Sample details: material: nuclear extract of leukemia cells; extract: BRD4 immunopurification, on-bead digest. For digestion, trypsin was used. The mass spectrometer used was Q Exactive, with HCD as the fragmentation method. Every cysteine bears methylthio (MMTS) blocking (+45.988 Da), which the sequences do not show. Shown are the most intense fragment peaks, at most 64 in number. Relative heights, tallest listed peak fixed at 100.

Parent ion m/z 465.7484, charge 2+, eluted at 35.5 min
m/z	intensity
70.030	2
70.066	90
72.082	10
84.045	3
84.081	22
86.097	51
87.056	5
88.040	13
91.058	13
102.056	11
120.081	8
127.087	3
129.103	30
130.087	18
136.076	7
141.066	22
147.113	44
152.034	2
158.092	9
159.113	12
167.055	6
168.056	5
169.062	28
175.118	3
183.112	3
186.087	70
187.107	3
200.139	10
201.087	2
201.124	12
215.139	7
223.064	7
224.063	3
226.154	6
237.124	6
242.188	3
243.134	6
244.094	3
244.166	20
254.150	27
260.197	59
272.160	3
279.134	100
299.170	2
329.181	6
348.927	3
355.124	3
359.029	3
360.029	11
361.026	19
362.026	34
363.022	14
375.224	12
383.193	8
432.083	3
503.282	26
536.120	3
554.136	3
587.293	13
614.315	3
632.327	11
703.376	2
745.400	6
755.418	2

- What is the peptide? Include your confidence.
  ANLEGAN(+0.98)LK - almost certain, 99%

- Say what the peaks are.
  immonium E-H2O: 84.045
immonium K-NH3: 84.081
immonium L/I: 86.097
immonium N: 87.056
immonium E: 102.056
y1-H2O: 129.103
y1-NH3: 130.087
y1: 147.113
a2: 158.092
b2-NH3: 169.062
b2: 186.087
y2-H2O: 242.188
internal GAN(+0.98): 244.094
y2: 260.197
b3: 299.170
y3: 375.224
y5: 503.282
y6-H2O: 614.315
y6: 632.327